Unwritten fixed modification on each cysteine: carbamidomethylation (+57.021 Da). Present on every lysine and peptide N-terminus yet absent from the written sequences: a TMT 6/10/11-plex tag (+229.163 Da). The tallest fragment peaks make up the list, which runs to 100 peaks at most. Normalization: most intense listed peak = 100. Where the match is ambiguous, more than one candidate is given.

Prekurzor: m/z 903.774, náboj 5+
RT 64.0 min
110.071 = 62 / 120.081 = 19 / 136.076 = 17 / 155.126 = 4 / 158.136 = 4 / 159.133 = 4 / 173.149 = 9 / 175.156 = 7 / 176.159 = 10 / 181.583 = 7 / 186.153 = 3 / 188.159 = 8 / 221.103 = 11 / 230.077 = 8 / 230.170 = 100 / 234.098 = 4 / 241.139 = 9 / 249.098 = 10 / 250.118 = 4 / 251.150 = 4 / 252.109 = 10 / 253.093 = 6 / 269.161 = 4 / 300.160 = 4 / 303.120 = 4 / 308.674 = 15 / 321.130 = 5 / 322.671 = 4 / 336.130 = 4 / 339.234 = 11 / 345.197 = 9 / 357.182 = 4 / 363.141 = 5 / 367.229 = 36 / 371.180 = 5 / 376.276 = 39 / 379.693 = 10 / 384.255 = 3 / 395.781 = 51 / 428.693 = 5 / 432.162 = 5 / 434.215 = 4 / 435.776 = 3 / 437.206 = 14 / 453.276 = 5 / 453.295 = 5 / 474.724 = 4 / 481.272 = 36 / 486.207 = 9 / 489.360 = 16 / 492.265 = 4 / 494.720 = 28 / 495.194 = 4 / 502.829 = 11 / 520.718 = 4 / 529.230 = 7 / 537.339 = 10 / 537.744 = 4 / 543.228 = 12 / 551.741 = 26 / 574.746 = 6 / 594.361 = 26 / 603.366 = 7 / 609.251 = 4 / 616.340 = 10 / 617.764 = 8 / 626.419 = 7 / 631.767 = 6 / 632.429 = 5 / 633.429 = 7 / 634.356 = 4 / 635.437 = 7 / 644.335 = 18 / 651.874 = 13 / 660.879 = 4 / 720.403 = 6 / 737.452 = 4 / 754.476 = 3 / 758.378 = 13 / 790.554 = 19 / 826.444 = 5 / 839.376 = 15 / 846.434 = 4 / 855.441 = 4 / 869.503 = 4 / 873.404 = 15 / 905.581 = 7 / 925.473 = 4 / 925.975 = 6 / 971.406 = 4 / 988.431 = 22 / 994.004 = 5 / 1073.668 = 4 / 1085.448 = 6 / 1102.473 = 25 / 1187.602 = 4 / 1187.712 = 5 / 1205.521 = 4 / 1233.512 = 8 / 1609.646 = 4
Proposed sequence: not identified
Neutral mass: 4513.834 Da

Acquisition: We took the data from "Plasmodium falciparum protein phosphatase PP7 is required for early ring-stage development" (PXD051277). Species: Plasmodium falciparum 3D7. Recorded for this sample: strain: 3D7 DiCre PP7-HA:loxP; material: schizonts (saponin-lysed parasite pellet); medium: RPMI 1640 with Albumax II in human erythrocytes; extract: SMOAC phosphopeptide enrichment, basic reversed-phase fractionation; tmt channels: vehicle (DMSO) vs rapamycin-induced PP7 disruption, 5 each; fraction: fraction 4. Proteins were digested with trypsin. Mass spectrometer Orbitrap Eclipse, fragmentation HCD.